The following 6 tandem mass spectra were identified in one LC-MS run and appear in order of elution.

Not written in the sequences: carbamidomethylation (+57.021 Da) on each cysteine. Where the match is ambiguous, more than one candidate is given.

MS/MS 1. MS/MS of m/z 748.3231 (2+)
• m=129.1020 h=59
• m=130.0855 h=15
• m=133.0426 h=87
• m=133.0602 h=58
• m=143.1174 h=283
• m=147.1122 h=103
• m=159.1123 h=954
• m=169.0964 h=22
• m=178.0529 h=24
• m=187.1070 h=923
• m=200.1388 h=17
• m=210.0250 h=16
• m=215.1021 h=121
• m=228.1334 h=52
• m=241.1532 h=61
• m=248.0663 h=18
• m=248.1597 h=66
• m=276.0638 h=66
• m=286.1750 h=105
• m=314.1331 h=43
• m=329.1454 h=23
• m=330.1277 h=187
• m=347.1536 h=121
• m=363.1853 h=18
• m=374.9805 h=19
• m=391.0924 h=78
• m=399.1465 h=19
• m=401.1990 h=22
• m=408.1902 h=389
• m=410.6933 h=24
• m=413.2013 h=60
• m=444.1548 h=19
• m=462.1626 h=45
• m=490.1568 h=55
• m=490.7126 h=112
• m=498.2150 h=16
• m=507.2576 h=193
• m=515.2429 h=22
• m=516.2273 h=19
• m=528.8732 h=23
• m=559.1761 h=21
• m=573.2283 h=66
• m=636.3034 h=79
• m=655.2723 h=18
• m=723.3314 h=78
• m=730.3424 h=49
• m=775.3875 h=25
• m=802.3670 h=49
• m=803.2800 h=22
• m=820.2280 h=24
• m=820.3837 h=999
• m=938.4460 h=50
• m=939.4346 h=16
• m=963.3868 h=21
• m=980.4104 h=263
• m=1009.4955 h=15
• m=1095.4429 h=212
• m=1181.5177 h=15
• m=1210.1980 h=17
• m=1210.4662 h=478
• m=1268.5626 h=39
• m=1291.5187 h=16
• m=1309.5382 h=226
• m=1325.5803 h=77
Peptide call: SVVDDCPSEVCTK (99%)
Explained peaks: y1-H2O at 129.1020, y1-NH3 at 130.0855, imm(C(cam)) at 133.0426, y1 at 147.1122, a2 at 159.1123, b2-H2O at 169.0964, b2 at 187.1070, internal VD at 215.1021, y2 at 248.1597, internal DC at 276.0638, b3 at 286.1750, internal PSE at 314.1331, internal VDD at 330.1277, internal DDC at 391.0924, b4 at 401.1990, y3 at 408.1902, y7^2 at 410.6933, internal PSEV at 413.2013, internal VDDC at 490.1568, y8^2 at 490.7126, b5-H2O at 498.2150, y4 at 507.2576, b5 at 516.2273, internal PSEVC at 573.2283, y5 at 636.3034, y11^2 at 655.2723, y6 at 723.3314, y7-H2O at 802.3670, y7 at 820.3837, y8-NH3 at 963.3868, y8 at 980.4104, y9 at 1095.4429, y10 at 1210.4662, y11-H2O at 1291.5187, y11 at 1309.5382

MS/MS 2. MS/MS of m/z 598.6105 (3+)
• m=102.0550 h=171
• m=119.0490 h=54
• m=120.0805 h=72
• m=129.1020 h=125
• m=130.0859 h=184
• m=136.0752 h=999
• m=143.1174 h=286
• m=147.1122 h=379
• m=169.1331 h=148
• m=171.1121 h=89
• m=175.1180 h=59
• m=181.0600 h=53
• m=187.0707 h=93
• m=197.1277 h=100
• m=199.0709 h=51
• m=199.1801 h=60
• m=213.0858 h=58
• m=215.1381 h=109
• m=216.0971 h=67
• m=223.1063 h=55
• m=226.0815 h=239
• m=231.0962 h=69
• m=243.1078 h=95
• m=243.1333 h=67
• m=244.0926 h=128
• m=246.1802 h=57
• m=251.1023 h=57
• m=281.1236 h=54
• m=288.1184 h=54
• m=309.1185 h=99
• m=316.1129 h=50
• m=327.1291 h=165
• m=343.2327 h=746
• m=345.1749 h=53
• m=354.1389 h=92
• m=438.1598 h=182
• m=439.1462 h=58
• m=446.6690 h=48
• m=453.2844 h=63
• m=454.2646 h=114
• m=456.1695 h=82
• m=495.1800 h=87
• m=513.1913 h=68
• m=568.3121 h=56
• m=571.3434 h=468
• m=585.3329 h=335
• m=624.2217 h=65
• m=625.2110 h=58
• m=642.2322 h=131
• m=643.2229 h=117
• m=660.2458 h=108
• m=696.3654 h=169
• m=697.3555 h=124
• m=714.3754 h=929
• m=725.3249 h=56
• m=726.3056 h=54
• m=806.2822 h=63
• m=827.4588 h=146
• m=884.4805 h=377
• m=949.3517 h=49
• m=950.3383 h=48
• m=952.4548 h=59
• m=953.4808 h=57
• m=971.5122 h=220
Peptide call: ENTEGEYSGIENQPVK (99%)
Explained peaks: a1 at 102.0550, y1-H2O at 129.1020, y1-NH3 at 130.0859, imm(Y) at 136.0752, internal GI-CO at 143.1174, y1 at 147.1122, internal PV-CO at 169.1331, internal GI at 171.1121, internal EG at 187.0707, internal PV at 197.1277, internal TE-H2O at 213.0858, internal IE-CO at 215.1381, a2 at 216.0971, internal YS-CO at 223.1063, b2-H2O at 226.0815, internal TE at 231.0962, internal NQ at 243.1078, internal IE at 243.1333, b2 at 244.0926, y2 at 246.1802, internal YS at 251.1023, internal TEG at 288.1184, internal EGE at 316.1129, b3-H2O at 327.1291, y3 at 343.2327, y4-NH3 at 454.2646, b4-H2O at 456.1695, b5-H2O at 513.1913, y5-NH3 at 568.3121, y5 at 585.3329, b6-H2O at 642.2322, b6-NH3 at 643.2229, b6 at 660.2458, y6-H2O at 696.3654, y6-NH3 at 697.3555, y6 at 714.3754, b7-NH3 at 806.2822, y7 at 827.4588, y8 at 884.4805, b9-H2O at 949.3517, b9-NH3 at 950.3383, y9 at 971.5122

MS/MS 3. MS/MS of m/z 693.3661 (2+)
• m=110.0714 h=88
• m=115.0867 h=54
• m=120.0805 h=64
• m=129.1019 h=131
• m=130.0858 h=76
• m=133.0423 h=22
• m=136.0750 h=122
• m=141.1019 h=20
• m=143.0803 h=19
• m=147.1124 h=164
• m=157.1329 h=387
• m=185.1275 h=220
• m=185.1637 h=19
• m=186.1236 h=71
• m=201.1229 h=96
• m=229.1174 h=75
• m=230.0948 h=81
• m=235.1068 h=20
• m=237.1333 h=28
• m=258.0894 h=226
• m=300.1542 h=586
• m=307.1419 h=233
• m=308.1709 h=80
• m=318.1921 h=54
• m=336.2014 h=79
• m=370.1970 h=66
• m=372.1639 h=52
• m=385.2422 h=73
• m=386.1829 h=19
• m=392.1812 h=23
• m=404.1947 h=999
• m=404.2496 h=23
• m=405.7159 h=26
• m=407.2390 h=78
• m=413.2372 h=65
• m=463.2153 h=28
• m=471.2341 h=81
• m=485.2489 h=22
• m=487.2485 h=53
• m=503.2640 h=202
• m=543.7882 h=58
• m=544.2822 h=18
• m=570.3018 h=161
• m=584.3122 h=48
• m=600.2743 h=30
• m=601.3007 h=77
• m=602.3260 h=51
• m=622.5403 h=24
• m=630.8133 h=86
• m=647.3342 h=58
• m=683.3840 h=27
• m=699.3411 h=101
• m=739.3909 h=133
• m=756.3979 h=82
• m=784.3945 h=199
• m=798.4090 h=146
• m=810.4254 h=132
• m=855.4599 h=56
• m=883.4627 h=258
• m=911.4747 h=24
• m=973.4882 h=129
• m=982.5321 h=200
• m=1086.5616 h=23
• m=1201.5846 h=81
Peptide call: ALDLYAHVVPCK (99%)
Explained peaks: imm(H) at 110.0714, y1-H2O at 129.1019, y1-NH3 at 130.0858, imm(C(cam)) at 133.0423, imm(Y) at 136.0750, y1 at 147.1124, a2 at 157.1329, b2 at 185.1275, internal LD-CO at 201.1229, internal LD at 229.1174, internal PC-CO at 230.0948, internal YA at 235.1068, internal HV at 237.1333, internal PC at 258.0894, b3 at 300.1542, y2 at 307.1419, internal AHV at 308.1709, internal HVV at 336.2014, y6^2 at 370.1970, internal YAH at 372.1639, a4 at 385.2422, y3-H2O at 386.1829, internal DLY at 392.1812, y3 at 404.1947, y7^2 at 405.7159, internal AHVV at 407.2390, b4 at 413.2372, internal DLYA at 463.2153, internal YAHV at 471.2341, y4-H2O at 485.2489, y8^2 at 487.2485, y4 at 503.2640, y9^2 at 543.7882, y10^2 at 601.3007, y5 at 602.3260, b6 at 647.3342, y6 at 739.3909, a7 at 756.3979, b7 at 784.3945, y7 at 810.4254, b8 at 883.4627, y8 at 973.4882, b9 at 982.5321, y9 at 1086.5616, y10 at 1201.5846

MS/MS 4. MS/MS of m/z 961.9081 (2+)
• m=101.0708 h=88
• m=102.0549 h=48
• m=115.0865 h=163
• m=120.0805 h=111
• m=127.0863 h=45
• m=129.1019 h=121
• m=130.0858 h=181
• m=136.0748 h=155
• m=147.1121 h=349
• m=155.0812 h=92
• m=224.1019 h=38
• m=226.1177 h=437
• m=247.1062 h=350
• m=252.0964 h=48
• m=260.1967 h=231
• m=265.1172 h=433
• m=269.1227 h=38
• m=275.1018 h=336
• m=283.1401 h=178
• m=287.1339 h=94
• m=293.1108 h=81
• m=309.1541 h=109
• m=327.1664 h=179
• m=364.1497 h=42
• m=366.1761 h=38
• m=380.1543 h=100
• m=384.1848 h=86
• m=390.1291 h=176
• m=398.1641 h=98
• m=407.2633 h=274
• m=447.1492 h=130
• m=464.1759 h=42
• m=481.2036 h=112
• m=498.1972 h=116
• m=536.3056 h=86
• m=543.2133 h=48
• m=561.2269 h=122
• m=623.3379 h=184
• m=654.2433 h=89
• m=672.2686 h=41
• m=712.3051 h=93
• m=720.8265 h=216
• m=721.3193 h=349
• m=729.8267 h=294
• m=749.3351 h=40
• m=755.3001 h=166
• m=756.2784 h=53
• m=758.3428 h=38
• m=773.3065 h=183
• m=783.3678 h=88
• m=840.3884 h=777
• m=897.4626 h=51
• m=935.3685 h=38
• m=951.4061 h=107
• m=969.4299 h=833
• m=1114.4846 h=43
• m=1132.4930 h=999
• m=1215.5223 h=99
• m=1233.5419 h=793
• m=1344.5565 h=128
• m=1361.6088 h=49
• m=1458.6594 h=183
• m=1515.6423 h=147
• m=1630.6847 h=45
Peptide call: EYDGPQTYEGCSEFIK (99%)
Explained peaks: imm(Q) at 101.0708, a1 at 102.0549, imm(F) at 120.0805, internal GP-CO at 127.0863, y1-H2O at 129.1019, y1-NH3 at 130.0858, imm(Y) at 136.0748, y1 at 147.1121, internal GP at 155.0812, internal PQ at 226.1177, y2 at 260.1967, a2 at 265.1172, b2-H2O at 275.1018, internal GPQ at 283.1401, b2 at 293.1108, internal PQT-H2O at 309.1541, internal PQT at 327.1664, internal SEF at 364.1497, internal GPQT at 384.1848, b3-H2O at 390.1291, internal DGPQ at 398.1641, y3 at 407.2633, b4-H2O at 447.1492, y4 at 536.3056, y5 at 623.3379, y12-H2O^2 at 720.8265, y12-NH3^2 at 721.3193, y12^2 at 729.8267, y13-H2O^2 at 749.3351, y13^2 at 758.3428, b7-H2O at 773.3065, y6 at 783.3678, y7 at 840.3884, y8 at 969.4299, y9-H2O at 1114.4846, y9 at 1132.4930, y10-H2O at 1215.5223, y10 at 1233.5419, y11 at 1361.6088, y12 at 1458.6594, y14 at 1630.6847

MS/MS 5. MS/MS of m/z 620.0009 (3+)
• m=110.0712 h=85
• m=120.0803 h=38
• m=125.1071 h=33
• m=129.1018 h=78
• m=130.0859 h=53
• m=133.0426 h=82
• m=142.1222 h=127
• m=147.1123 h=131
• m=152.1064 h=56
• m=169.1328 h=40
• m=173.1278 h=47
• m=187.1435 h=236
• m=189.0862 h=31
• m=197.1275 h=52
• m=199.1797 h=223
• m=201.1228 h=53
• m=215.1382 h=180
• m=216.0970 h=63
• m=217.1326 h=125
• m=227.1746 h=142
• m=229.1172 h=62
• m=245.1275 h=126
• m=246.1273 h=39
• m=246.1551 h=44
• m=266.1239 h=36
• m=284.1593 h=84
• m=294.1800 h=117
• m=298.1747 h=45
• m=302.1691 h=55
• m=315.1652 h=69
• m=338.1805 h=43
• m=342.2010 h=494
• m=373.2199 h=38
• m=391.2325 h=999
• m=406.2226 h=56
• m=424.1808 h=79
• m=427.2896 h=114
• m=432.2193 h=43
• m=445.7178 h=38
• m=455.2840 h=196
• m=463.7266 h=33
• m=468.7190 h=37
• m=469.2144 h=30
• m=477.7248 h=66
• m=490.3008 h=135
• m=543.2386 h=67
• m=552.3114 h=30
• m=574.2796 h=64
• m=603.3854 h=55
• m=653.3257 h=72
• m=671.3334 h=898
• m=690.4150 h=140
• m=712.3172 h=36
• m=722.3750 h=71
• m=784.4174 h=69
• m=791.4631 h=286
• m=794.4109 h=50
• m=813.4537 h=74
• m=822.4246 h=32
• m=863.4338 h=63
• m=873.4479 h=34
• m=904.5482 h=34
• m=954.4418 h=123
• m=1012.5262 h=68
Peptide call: LTTVHQNCITSIVPFK (99%)
Explained peaks: imm(H) at 110.0712, imm(F) at 120.0803, y1-H2O at 129.1018, y1-NH3 at 130.0859, imm(C(cam)) at 133.0426, y1 at 147.1123, internal TV-CO at 173.1278, a2 at 187.1435, internal TS at 189.0862, b2-H2O at 197.1275, internal TV at 201.1228, b2 at 215.1382, internal PF-CO at 217.1326, internal PF at 245.1275, internal HQ at 266.1239, internal TTV-H2O at 284.1593, y2 at 294.1800, b3-H2O at 298.1747, internal TTV at 302.1691, internal TVH at 338.1805, y3-H2O at 373.2199, y3 at 391.2325, b8-H2O^2 at 468.7190, b8-NH3^2 at 469.2144, b8^2 at 477.7248, y4 at 490.3008, b5 at 552.3114, y5 at 603.3854, y6 at 690.4150, y12^2 at 722.3750, y7 at 791.4631, b7 at 794.4109, y14^2 at 822.4246, y8 at 904.5482, b8 at 954.4418

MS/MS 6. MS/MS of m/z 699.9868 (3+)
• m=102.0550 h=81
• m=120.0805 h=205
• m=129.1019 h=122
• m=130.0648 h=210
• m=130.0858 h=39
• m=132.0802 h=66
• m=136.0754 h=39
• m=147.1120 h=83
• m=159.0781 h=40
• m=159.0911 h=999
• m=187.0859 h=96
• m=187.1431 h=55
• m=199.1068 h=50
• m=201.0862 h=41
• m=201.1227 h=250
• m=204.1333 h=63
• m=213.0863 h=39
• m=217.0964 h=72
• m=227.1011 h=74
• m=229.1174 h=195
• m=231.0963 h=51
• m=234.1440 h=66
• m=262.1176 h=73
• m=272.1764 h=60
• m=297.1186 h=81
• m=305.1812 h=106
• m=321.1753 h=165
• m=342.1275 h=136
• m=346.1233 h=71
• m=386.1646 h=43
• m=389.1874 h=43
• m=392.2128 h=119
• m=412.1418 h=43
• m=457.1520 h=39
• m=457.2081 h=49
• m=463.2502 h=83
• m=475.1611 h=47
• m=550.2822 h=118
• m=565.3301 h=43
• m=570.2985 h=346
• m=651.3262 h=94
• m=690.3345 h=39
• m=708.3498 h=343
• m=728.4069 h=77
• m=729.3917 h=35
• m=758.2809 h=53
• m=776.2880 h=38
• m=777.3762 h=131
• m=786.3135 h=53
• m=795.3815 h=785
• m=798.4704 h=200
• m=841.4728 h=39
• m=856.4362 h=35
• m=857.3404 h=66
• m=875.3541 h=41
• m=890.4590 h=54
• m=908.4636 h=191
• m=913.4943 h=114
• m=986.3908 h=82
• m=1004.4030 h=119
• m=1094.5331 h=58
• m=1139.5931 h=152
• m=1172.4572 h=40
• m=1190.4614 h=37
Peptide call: VETEDETAEWLSGTSAASSK (99%)
Explained peaks: imm(E) at 102.0550, y1-H2O at 129.1019, y1-NH3 at 130.0858, y1 at 147.1120, imm(W) at 159.0911, internal AE at 201.0862, a2 at 201.1227, internal ET-H2O at 213.0863, b2 at 229.1174, internal ET at 231.0963, y2 at 234.1440, y3 at 321.1753, internal TED at 346.1233, y9-H2O^2 at 389.1874, y4 at 392.2128, y5 at 463.2502, y6 at 550.2822, y7 at 651.3262, y8-H2O at 690.3345, y8 at 708.3498, y9-H2O at 777.3762, b7-H2O at 786.3135, y9 at 795.3815, b8 at 875.3541, y10-H2O at 890.4590, y10 at 908.4636, b9-H2O at 986.3908, b9 at 1004.4030, y11 at 1094.5331

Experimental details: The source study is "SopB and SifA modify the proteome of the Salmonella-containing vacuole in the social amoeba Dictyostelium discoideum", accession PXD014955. Species in the dataset: Dictyostelium discoideum and Salmonella enterica subsp. enterica serovar Typhimurium str. 14028S. The sample: fraction: gel slice 7. Protein digestion was performed with trypsin. These are HCD spectra acquired on Q Exactive.